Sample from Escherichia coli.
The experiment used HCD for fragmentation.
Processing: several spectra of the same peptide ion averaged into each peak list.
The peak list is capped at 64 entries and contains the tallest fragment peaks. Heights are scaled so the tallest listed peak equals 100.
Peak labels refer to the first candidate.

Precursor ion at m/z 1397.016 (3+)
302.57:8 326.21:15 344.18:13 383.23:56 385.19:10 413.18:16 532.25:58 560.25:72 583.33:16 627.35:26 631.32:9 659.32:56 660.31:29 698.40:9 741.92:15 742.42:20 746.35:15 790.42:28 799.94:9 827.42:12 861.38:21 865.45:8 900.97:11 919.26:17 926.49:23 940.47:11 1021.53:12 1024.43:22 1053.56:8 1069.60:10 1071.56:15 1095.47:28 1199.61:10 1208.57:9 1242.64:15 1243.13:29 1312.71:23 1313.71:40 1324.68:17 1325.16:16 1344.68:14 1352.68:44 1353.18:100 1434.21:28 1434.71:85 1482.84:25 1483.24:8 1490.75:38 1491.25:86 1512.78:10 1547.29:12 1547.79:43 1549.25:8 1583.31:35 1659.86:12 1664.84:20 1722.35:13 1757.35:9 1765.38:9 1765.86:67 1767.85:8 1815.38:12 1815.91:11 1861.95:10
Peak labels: 1069.60: y10 | 698.40: y13^2 | 1482.84: y14 | 741.92: y14^2 | 1071.56: y20^2 | 1199.61: y22^2 | 1243.13: y23^2 | 1324.68: y24^2 | 1353.18: y25^2 | 1434.71: y26^2 | 1491.25: y27^2 | 1547.79: y28^2 | 1583.31: y29^2 | 1664.84: y30^2 | 1722.35: y31^2 | 413.18: b4 | 560.25: b5 | 659.32: b6 | 746.35: b7 | 861.38: b8 | 1024.43: b9 | 1095.47: b10 | 1208.57: b11 | 1765.86: b32^2 | 385.19: a4 | 532.25: a5 | 631.32: a6 | 742.42: y14^2 iso1 | 1325.16: y24^2 iso1
Plausible peptides:
1. Q(pyro)FGPFVSDYAILYGYSQQVN(deam)QAMDSGLRPVVDSVNAIR [0.55]
2. Q(pyro)FGPFVSDYAILYGYSQQVNQAMDSGLRPVVDSVN(deam)AIR [0.30]
Same sequence; the site is what is uncertain.
Protein match: Uncharacterized protein YiaF (yiaF, P0ADK0) | Location: 62-99 | Taxon: Escherichia coli